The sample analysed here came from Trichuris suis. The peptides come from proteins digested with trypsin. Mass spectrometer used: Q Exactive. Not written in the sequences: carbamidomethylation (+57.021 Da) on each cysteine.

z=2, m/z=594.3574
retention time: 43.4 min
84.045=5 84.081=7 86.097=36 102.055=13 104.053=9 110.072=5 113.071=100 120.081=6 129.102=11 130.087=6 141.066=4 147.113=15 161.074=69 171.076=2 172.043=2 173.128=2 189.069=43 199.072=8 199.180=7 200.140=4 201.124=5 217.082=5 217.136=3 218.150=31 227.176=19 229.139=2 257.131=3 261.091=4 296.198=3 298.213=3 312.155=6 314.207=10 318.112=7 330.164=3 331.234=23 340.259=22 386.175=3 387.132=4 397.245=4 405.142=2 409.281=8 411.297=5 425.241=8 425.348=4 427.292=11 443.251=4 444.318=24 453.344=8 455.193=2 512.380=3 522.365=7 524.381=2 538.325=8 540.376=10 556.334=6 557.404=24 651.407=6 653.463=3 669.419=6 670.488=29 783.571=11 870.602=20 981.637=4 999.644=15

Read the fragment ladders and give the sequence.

The precursor, m/z 594.3574 with charge state 2+, has neutral mass 1186.700 Da.

y fragments, read from the C-terminus, starting with one water and one proton (19.018):
y1 147.113: +128.095 = K
y2 218.150: +71.037 = A
y3 331.234: +113.084 = L/I
y4 444.318: +113.084 = L/I
y5 557.404: +113.086 = L/I
y6 670.488: +113.084 = L/I
y7 783.571: +113.083 = L/I
y8 870.602: +87.031 = S
y9 999.644: +129.042 = E
What remains between the final y ion and the whole peptide (MH+)? 188.06 = a mass that would fit G + M, or S + T

Stepping through the b ions from the N-terminus, beginning from a proton (1.007):
b2 189.069: +188.062 = a mass that would fit G + M, or S + T
b3 318.112: +129.043 = E
b4 405.142: +87.030 = S

These steps get as far as [188.062]ESLLLLLAK, leaving the gaps open. L stands for leucine or isoleucine, which have the same mass.

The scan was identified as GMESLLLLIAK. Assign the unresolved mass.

- GM: calculated 188.062, observed 188.062
The peptide's calculated mass is 1186.700 Da.

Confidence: 99%
Peak labels: 84.045 (immonium E-H2O); 84.081 (immonium K-NH3); 86.097 (immonium L/I); 102.055 (immonium E); 104.053 (immonium M); 129.102 (y1-H2O); 130.087 (y1-NH3); 147.113 (y1); 161.074 (a2); 189.069 (b2); 199.072 (int(ES-H2O)); 199.180 (int(LL-CO)); 200.140 (y2-H2O); 201.124 (y2-NH3); 217.082 (int(ES)); 218.150 (y2); 227.176 (int(LL)); 261.091 (int(ME)); 298.213 (int(LIA)); 312.155 (int(ESL-H2O)); 314.207 (y3-NH3); 318.112 (b3); 330.164 (int(ESL)); 331.234 (y3); 340.259 (int(LLL)); 387.132 (b4-H2O); 405.142 (b4); 411.297 (int(LLIA)); 427.292 (y4-NH3); 443.251 (int(ESLL)); 444.318 (y4); 453.344 (int(LLLL)); 540.376 (y5-NH3); 557.404 (y5); 653.463 (y6-NH3); 670.488 (y6); 783.571 (y7); 870.602 (y8); 981.637 (y9-H2O); 999.644 (y9)